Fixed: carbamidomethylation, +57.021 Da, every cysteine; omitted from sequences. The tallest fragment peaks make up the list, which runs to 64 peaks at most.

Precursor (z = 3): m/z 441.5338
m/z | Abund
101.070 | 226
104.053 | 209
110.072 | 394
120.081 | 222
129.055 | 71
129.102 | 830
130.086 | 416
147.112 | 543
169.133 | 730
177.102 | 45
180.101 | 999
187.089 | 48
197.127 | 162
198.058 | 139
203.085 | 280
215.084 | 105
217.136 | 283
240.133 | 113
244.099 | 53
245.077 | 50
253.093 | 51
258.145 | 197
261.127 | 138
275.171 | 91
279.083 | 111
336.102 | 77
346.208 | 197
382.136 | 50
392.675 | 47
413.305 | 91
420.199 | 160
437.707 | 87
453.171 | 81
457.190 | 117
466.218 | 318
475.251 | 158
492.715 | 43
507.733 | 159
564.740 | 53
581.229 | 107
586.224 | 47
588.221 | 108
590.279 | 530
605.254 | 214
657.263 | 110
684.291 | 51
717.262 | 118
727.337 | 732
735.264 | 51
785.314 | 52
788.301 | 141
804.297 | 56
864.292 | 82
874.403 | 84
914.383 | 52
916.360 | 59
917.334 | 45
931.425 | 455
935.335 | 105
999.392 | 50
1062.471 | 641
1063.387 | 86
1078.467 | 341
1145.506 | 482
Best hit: LM[+15.9949]MGFHDEAQK
Chance of being right: 0.99
Mods: oxidation on M2
Chemical formula: C56H87N15O18S2
Theoretical neutral mass: 1321.5795 Da
Matched intensity: 61%
Cleavages seen: 10 of 10
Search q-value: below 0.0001
Protein's organism: Sordaria macrospora
Peak assignments:
m/z 129.102: y1-H2O
m/z 727.337: y6
m/z 1062.471: y9
m/z 147.112: y1
m/z 590.279: y5
m/z 1145.506: y10-CH4SO
m/z 931.425: y8
m/z 130.086: y1-NH3
m/z 110.072: Imm-H
m/z 466.218: y8++
m/z 101.070: Imm-Q
m/z 120.081: Imm-F
m/z 605.254: y10++
m/z 104.053: Imm-M
m/z 346.208: y3
m/z 258.145: y2-NH3
m/z 197.127: b2-CH4SO
m/z 420.199: precursor-CH4SO+++
m/z 475.251: y4
m/z 261.127: b2
m/z 279.083: internal-M[+15.9949]M
m/z 275.171: y2
m/z 437.707: y7++
m/z 874.403: y7
m/z 453.171: internal-HDEA
m/z 336.102: internal-M[+15.9949]MG
m/z 253.093: internal-HD
m/z 382.136: internal-HDE
m/z 245.077: internal-DE

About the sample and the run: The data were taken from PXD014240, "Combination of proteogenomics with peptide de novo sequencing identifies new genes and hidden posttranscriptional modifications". Material from Sordaria macrospora was analysed. The sample: strain: R19027 (wild type); genotype: wild type; genome: PRJNA391581; material: mycelium; time: 7 days; medium: BMM liquid medium; method: trypsin digestion, pH 8. Digestion of the proteins employed trypsin.